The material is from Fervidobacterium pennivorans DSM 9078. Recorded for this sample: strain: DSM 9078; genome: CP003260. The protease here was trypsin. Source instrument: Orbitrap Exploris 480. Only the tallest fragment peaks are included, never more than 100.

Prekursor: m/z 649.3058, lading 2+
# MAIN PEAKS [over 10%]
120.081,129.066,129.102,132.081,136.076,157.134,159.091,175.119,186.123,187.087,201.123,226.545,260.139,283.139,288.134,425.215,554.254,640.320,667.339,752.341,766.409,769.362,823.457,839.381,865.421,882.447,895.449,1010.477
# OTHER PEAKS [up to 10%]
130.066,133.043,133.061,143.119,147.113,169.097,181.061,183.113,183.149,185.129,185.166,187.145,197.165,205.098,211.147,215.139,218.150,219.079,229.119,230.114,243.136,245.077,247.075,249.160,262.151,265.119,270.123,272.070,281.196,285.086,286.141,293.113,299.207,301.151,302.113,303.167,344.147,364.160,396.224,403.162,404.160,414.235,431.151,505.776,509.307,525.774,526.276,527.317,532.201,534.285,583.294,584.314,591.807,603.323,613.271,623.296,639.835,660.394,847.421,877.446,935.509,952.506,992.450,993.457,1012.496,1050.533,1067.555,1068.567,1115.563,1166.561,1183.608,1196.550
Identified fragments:
136.076,Y immonium
159.091,W immonium
175.119,y1
260.139,a2
262.151,y2
270.123,b2-H2O
288.134,b2
344.147,internal DEV
403.162,b3
425.215,y3
532.201,b4
554.254,y4
667.339,y5
766.409,y6
877.446,y7-H2O
895.449,y7
993.457,y8-NH3
1010.477,y8
1196.550,y9
Interpretation: TWDEVLEYSR
Probability correct: 0.99
Close rivals: nothing close
Mods: none
Molecular formula: C58H84N14O20
Theoretical neutral mass: 1296.5986 Da
Explained intensity: 35%
Bond coverage: 9 of 9
Precursor neutral mass: 1296.597 Da